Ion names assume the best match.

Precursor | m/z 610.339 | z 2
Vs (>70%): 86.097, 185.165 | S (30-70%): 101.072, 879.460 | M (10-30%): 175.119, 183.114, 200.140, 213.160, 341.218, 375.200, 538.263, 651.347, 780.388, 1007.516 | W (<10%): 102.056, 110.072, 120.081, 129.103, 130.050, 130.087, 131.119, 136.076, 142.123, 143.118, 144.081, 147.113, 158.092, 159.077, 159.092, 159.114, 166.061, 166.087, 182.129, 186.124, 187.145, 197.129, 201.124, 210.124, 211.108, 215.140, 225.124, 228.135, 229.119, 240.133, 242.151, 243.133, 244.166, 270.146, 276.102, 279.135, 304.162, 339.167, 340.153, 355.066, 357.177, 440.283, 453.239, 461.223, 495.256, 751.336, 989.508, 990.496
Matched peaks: 175.119 y1 +R; 304.162 y2 +E; 375.200 y3 +A; 538.263 y4 +Y; 651.347 y5 +L; 780.388 y6 +E; 879.460 y7 +V; 1007.516 y8 +Q; 213.160 b2 +VI; 341.218 b3 +Q; 440.283 b4 +V; 158.092 y1-NH3; 989.508 y8-H2O; 990.496 y8-NH3; 495.256 y8-H2O²⁺; 185.165 a2; 200.140 int. QV-CO; 201.124 int. VE-CO; 211.108 int. VE-H2O; 215.140 int. EL-CO; 225.124 int. EL-H2O; 228.135 int. QV; 229.119 int. VE; 242.151 int. IQ; 243.133 int. EL; 339.167 int. QVE-H2O; 357.177 int. QVE; 86.097 Imm-L/I; 101.072 Imm-Q; 102.056 Imm-E; 136.076 Imm-Y
Peptide call: VIQVELYAER
Probability: 0.99
Explained intensity: 85%; Cleavages seen: 8 of 9; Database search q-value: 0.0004; Source protein: Biotin carboxylase (SMACR_09567, A0A8S8ZG96); Neutral mass: 1218.663 Da; Peptide ends: one end was not made by the enzyme

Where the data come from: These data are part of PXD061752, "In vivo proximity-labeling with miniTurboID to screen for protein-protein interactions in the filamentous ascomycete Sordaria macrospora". Organism of origin: Sordaria macrospora. Recorded for this sample: material: mycelium, biotin affinity-enriched proteins; medium: Biomalt maize medium. The digesting enzyme was trypsin. Acquisition instrument: Q Exactive HF. Fragment m/z values are singly charged equivalents where a charge could be assigned, and as recorded otherwise.